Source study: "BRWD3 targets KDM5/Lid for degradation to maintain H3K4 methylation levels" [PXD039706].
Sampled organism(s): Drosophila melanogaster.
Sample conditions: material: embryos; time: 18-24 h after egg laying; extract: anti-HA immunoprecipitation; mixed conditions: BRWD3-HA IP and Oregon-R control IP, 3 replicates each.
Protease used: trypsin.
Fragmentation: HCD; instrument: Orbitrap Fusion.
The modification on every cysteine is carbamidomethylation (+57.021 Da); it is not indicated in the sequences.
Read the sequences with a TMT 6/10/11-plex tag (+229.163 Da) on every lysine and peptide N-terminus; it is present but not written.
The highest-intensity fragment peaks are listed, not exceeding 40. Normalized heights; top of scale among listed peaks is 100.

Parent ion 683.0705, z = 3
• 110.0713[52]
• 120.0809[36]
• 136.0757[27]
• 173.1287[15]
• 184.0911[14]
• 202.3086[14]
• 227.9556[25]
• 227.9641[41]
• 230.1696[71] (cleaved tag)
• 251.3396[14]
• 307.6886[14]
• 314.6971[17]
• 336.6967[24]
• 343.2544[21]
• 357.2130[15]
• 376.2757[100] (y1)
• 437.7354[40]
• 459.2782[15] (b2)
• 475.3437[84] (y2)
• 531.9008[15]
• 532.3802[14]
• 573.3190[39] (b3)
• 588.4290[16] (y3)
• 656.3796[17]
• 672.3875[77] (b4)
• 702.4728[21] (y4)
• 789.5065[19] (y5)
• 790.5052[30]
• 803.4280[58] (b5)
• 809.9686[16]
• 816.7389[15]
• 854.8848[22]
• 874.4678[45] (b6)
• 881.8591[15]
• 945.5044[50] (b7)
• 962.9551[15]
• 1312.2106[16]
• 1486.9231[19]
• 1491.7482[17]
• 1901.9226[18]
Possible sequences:
* TQNVMAALSISNIVK 99%
Modifications: only the fixed ones
Formula: C84[13C]8H161N21[15N]2O26S
Error: -0.8 ppm
Intensity explained: 50%
Bonds covered: 11 of 14
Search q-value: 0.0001
Source protein: T-complex protein 1 subunit alpha (CCT1, P12613)
Position in protein: 22-36
Protein's organism: Drosophila melanogaster
Neutral mass: 2046.190 Da